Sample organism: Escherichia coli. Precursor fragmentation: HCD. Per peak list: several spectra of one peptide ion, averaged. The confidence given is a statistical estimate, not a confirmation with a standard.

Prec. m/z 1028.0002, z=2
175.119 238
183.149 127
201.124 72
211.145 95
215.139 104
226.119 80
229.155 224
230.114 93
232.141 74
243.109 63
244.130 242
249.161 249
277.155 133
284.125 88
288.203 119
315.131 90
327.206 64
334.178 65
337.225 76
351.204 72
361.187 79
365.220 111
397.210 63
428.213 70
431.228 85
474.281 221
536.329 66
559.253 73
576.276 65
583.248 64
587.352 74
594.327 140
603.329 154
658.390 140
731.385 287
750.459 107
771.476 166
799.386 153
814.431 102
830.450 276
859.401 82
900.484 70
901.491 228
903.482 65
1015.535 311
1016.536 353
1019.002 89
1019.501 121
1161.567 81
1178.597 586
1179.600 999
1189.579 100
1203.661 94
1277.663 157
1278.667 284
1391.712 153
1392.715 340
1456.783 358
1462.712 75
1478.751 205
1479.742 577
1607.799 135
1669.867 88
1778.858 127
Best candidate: LYGNQSN(deam)VYNAVQEWLR 0.85; or LYGNQSNVYN(deam)AVQEWLR 0.10
Mods: deamidation on N7
Formula: C92H135N25O29
Monoisotopic mass: 2053.9858 Da
Bonds covered: 15 of 16
Taxon: Escherichia coli
Fragment assignments for the leading candidate: 175.119 y1; 288.203 y2; 474.281 y3; 603.329 y4; 731.385 y5; 830.450 y6; 901.491 y7; 1015.535 y8; 1178.597 y9; 1277.663 y10; 1392.715 y11; 1479.742 y12; 1607.799 y13; 1778.858 y15; 277.155 b2; 334.178 b3; 576.276 b5; 1161.567 y9-NH3; 1462.712 y12-NH3; 559.253 b5-NH3; 859.401 b8-H2O; 249.161 a2; 1019.002 precursor-H2O²⁺; 1019.501 precursor-NH3²⁺; 243.109 internal-NQ; 428.213 internal-AVQE; 1016.536 y8 isotope